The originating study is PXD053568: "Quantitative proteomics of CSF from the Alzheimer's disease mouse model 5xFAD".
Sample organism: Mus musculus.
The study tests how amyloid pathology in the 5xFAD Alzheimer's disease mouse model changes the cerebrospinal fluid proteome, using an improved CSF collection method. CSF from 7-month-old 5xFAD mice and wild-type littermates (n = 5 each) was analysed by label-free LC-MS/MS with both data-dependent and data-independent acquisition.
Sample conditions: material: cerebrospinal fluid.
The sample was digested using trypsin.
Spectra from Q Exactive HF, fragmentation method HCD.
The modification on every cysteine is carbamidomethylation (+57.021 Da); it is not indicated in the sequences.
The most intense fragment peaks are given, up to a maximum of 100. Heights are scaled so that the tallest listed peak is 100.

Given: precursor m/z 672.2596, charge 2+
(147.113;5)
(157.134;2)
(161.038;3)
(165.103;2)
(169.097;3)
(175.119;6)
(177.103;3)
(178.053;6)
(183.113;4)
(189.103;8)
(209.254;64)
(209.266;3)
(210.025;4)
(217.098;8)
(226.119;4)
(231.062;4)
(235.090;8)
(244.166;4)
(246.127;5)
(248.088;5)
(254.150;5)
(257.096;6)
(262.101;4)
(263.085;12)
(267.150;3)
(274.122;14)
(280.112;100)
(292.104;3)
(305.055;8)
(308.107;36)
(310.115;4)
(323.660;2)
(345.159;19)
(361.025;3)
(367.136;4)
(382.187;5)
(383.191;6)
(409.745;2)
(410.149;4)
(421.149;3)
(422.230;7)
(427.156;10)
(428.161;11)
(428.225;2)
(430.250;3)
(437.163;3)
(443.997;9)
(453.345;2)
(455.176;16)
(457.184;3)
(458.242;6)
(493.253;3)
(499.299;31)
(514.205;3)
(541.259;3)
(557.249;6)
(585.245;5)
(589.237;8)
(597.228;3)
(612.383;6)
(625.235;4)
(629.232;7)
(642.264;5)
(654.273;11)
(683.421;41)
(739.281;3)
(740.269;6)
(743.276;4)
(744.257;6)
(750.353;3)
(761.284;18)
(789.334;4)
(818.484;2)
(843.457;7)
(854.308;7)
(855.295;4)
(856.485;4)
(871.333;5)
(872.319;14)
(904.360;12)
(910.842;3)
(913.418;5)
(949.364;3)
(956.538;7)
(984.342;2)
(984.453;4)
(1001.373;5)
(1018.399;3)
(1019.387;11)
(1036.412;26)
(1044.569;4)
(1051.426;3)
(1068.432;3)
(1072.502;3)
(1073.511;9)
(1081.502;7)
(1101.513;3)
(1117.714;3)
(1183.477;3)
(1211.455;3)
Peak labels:
* 231.062 = y(2)-NH3+
* 248.088 = y(2)+
* 280.112 = a(2)+
* 308.107 = b(2)+
* 310.115 = int. GDH
* 367.136 = int. GDHG
* 437.163 = b(3)-H2O+
* 455.176 = b(3)+
* 457.184 = int. DHGF
* 589.237 = y(5)+
* 597.228 = b(10)-H2O++
* 743.276 = y(7)-H2O+
* 744.257 = y(7)-NH3+
* 761.284 = y(7)+
* 871.333 = y(8)-H2O+
* 872.319 = y(8)-NH3+
* 949.364 = b(8)+
* 1018.399 = y(9)-H2O+
* 1019.387 = y(9)-NH3+
* 1036.412 = y(9)+
* 1183.477 = y(10)+
* 1211.455 = b(10)+
Top hit: CFFQGDHGFDN - almost certain, 99%
Error: +0.7 ppm
Backbone bonds with an ion: 8 of 10
Source protein: Autotaxin (Enpp2, Q9R1E6)
Organism: Mus musculus
Observed mass: 1342.505 Da
Cleavage: one end was not made by the enzyme
Stretches of unproven order: G5-D6, H7-G8